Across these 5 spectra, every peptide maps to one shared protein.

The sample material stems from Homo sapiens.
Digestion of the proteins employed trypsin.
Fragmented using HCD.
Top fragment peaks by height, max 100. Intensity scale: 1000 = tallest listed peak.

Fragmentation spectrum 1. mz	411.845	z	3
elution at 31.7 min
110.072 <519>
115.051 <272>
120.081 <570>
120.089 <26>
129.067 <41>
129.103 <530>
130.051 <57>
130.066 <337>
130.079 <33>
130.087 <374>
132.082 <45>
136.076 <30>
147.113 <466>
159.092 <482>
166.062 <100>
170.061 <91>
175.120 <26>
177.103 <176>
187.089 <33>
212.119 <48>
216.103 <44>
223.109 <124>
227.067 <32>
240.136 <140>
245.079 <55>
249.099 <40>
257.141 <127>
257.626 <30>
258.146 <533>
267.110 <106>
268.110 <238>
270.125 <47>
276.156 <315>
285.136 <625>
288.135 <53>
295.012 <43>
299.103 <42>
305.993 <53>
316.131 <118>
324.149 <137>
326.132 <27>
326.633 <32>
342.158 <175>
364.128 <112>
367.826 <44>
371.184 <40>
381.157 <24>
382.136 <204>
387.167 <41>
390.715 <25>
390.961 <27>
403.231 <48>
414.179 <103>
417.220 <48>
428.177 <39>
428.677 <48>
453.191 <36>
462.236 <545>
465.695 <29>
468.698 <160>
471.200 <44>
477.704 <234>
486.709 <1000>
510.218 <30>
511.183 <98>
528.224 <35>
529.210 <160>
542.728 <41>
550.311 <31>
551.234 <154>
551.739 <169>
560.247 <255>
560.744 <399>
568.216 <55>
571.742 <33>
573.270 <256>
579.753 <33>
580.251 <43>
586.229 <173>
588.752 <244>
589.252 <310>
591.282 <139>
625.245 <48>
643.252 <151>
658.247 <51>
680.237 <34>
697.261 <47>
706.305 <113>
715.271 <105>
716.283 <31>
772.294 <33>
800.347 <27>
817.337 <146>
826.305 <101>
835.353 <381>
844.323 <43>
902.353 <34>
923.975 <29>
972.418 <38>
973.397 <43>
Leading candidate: GGFHEDQ[+0.9840]WEK
Match confidence: 99%
Other contenders: none
Identified fragments: immonium H = 110.07, b2 = 115.05, immonium F = 120.08, y1-H2O = 129.10, y2-NH3++ = 130.07, y1-NH3 = 130.09, y1 = 147.11, immonium W = 159.09, y3-NH3++ = 223.11, ED-H2O internal = 227.07, ED internal = 245.08, HE-H2O internal = 249.10, FH-CO internal = 257.14, y2-H2O = 258.15, HE internal = 267.11, y2 = 276.16, FH internal = 285.14, Q[+0.9840]W-CO internal = 288.14, Q[+0.9840]W internal = 316.13, GFH internal = 342.16, HED-H2O internal = 364.13, HED internal = 382.14, FHE internal = 414.18, y3 = 462.24, GFHE internal = 471.20, y7-H2O++ = 477.70, y7++ = 486.71, b5-H2O = 510.22, HEDQ[+0.9840] internal = 511.18, b5 = 528.22, FHED internal = 529.21, y8-H2O++ = 551.23, y8-NH3++ = 551.74, y8++ = 560.25, y4-H2O = 573.27, y9-H2O++ = 579.75, y9-H2O++ isotope = 580.25, y9++ = 588.75, y9++ isotope = 589.25, y4 = 591.28, b6-H2O = 625.25, b6 = 643.25, y5 = 706.31, b7 = 772.29, y6-H2O = 817.34, y6 = 835.35, y7 = 972.42

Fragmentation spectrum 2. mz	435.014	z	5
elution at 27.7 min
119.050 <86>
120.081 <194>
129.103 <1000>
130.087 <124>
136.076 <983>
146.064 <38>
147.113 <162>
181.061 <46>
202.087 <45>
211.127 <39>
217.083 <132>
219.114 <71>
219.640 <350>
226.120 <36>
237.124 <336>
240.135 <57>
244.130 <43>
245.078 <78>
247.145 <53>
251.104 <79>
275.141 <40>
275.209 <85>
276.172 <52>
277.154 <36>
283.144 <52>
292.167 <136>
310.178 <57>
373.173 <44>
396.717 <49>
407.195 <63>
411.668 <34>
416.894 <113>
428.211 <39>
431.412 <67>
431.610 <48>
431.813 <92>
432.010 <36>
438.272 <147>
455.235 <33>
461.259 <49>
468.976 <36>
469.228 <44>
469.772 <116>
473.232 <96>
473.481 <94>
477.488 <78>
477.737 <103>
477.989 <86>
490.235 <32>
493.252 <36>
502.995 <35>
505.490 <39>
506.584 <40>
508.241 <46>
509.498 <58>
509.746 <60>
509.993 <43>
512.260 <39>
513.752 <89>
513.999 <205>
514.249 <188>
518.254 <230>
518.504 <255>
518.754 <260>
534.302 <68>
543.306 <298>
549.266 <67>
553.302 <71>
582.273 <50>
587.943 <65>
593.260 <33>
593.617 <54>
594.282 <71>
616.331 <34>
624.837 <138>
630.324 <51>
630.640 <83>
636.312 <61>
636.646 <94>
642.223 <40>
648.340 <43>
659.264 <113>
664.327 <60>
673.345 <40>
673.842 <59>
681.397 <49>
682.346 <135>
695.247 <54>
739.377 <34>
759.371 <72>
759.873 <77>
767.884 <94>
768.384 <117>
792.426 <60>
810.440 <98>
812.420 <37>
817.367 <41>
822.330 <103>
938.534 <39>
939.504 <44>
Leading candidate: TYKDEGNDYFKEKDYKK
Match confidence: 99%
Other contenders: none
Identified fragments: immonium F = 120.08, y1-H2O = 129.10, y1-NH3 = 130.09, immonium Y = 136.08, y1 = 147.11, y3-NH3++ = 211.13, DE-CO internal = 217.08, y3++ = 219.64, a2 = 237.12, KD internal = 244.13, DE internal = 245.08, y2 = 275.21, FK internal = 276.17, y4++ = 277.15, YK internal = 292.17, KDE internal = 373.17, y6-H2O++ = 396.72, YKD internal = 407.20, y9+++ = 416.89, precursor-H2O^5 = 431.41, precursor-NH3^5 = 431.61, precursor-NH3^5 isotope = 431.81, precursor-NH3^5 2nd isotope = 432.01, y3 = 438.27, y10+++ = 455.24, y7-NH3++ = 461.26, y7++ = 469.77, b4-H2O = 490.24, y11+++ = 493.25, b4 = 508.24, y12+++ = 512.26, y8-H2O++ = 534.30, y8++ = 543.31, y4 = 553.30, y14+++ = 593.62, y9-NH3++ = 616.33, y9++ = 624.84, y15+++ = 636.31, y15+++ isotope = 636.65, y10-H2O++ = 673.35, y10-NH3++ = 673.84, y5 = 681.40, y10++ = 682.35, y11++ = 739.38, y12-NH3++ = 759.37, y12-NH3++ isotope = 759.87, y12++ = 767.88, y12++ isotope = 768.38, y6-H2O = 792.43, y6 = 810.44, y7 = 938.53

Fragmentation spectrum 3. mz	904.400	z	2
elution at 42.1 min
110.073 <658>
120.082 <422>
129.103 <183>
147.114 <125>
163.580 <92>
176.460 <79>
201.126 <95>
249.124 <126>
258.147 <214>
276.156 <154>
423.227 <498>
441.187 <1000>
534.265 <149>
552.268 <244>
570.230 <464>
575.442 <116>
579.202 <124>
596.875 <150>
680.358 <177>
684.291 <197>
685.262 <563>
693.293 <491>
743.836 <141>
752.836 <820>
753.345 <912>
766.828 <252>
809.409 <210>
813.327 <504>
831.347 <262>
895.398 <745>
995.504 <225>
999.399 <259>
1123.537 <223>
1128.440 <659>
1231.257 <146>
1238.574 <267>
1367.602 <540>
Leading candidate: [+42.0106]-GGFHEDQWEKEFEK
Match confidence: 99%
Other contenders: none
Identified fragments: immonium H = 110.07, immonium F = 120.08, y1-H2O = 129.10, y1 = 147.11, y2-H2O = 258.15, y2 = 276.16, y3 = 423.23, b4 = 441.19, y4-H2O = 534.27, y4 = 552.27, b5 = 570.23, y5 = 680.36, b11-H2O++ = 684.29, b6 = 685.26, b11++ = 693.29, y11-H2O++ = 743.84, y11++ = 752.84, y11++ isotope = 753.35, b12++ = 766.83, y6 = 809.41, b7 = 813.33, b13++ = 831.35, precursor-H2O++ = 895.40, b8 = 999.40, y8 = 1123.54, b9 = 1128.44, y9 = 1238.57, y10 = 1367.60

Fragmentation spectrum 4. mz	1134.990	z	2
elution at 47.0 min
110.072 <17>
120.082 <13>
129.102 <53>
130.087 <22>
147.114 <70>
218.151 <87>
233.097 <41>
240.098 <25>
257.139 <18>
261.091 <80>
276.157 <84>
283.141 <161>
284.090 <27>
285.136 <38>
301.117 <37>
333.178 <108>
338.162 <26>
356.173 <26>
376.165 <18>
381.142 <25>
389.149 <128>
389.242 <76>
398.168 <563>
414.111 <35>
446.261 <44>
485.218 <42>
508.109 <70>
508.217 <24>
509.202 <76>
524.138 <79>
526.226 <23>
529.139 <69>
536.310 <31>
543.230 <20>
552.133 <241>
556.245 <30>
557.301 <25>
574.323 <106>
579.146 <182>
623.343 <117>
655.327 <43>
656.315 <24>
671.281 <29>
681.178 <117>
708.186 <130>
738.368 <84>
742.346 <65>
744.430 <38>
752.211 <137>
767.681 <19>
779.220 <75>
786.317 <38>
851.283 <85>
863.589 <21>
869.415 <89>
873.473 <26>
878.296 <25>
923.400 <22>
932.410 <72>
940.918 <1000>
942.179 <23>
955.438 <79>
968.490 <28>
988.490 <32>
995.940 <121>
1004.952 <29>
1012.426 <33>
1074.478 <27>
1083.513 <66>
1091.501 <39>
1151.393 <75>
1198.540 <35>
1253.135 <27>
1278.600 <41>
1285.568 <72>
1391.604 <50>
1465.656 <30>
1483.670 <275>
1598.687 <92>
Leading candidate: MEQPGQDPTSDDVMDSFLEK
Match confidence: 99%
Other contenders: none
Identified fragments: immonium F = 120.08, y1-H2O = 129.10, y1-NH3 = 130.09, y1 = 147.11, a2 = 233.10, b2 = 261.09, y2 = 276.16, QPG internal = 283.14, GQD internal = 301.12, b3 = 389.15, y3 = 389.24, PGQD internal = 398.17, y4 = 536.31, b5 = 543.23, y5 = 623.34, b6 = 671.28, y6 = 738.37, y13++ = 742.35, b7 = 786.32, y7 = 869.42, y17-NH3++ = 932.41, y17++ = 940.92, y8 = 968.49, y18-H2O++ = 995.94, y18++ = 1004.95, y9 = 1083.51, y10 = 1198.54, y11 = 1285.57, y13-H2O = 1465.66, y13 = 1483.67, y14 = 1598.69

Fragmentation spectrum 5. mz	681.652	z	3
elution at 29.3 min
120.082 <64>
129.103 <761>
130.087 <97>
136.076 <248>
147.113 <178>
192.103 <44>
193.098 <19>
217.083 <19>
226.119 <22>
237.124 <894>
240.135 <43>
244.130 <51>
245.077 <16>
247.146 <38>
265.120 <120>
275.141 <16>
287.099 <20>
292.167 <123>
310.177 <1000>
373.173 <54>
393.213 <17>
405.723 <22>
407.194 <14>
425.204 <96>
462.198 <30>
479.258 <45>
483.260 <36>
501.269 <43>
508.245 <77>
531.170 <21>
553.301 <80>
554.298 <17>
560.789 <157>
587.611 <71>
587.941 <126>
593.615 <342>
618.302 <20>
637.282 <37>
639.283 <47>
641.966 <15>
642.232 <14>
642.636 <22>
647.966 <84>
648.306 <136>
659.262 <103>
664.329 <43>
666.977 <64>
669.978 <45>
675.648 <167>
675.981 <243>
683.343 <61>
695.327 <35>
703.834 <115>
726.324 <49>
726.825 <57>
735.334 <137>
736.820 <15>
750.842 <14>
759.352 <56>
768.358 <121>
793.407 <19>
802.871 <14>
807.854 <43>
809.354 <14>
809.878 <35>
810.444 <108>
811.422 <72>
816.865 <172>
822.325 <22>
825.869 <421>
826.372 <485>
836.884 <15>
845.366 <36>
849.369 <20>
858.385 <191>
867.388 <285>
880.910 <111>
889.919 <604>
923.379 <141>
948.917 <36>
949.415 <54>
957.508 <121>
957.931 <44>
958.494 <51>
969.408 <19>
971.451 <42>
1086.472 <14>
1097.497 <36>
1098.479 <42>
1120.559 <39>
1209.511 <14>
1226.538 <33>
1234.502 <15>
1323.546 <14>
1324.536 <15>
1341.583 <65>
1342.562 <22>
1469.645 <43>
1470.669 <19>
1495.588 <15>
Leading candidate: TYKDEGNDYFKEKDYK
Match confidence: 99%
Other contenders: none
Identified fragments: immonium F = 120.08, y1-H2O = 129.10, y1-NH3 = 130.09, immonium Y = 136.08, y1 = 147.11, DE-CO internal = 217.08, a2 = 237.12, KD internal = 244.13, DE internal = 245.08, b2 = 265.12, GND internal = 287.10, y2-H2O = 292.17, y2 = 310.18, KDE internal = 373.17, b3 = 393.21, y6++ = 405.72, y3-H2O = 407.19, y3 = 425.20, b8++ = 462.20, y7++ = 479.26, KEKD internal = 501.27, b4 = 508.25, y4 = 553.30, y8++ = 560.79, y14+++ = 593.62, y9++ = 618.30, b5 = 637.28, y15+++ = 647.97, y15+++ isotope = 648.31, y5-H2O = 664.33, precursor-H2O+++ = 675.65, precursor-NH3+++ = 675.98, y11-NH3++ = 695.33, y11++ = 703.83, b12-H2O++ = 736.82, y12-H2O++ = 759.35, y12++ = 768.36, y6-NH3 = 793.41, b13++ = 809.88, y6 = 810.44, y13-H2O++ = 816.87, y13++ = 825.87, y13++ isotope = 826.37, b14-H2O++ = 858.39, b14++ = 867.39, y14-H2O++ = 880.91, y14++ = 889.92, b8 = 923.38, b15++ = 948.92, b15++ isotope = 949.42, y7 = 957.51, y15++ = 971.45, y8 = 1120.56

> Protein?
Tetratricopeptide repeat protein 4 (TTC4, O95801).

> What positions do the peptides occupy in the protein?
MEQPGQDPTSDDVMDSFLEK (1-20), GGFHEDQWEK (28-37), GGFHEDQWEKEFEK (28-41), TYKDEGNDYFKEKDYK (81-96), TYKDEGNDYFKEKDYKK (81-97).

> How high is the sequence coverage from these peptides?
They cover 13% of the protein, 51 of its 387 residues.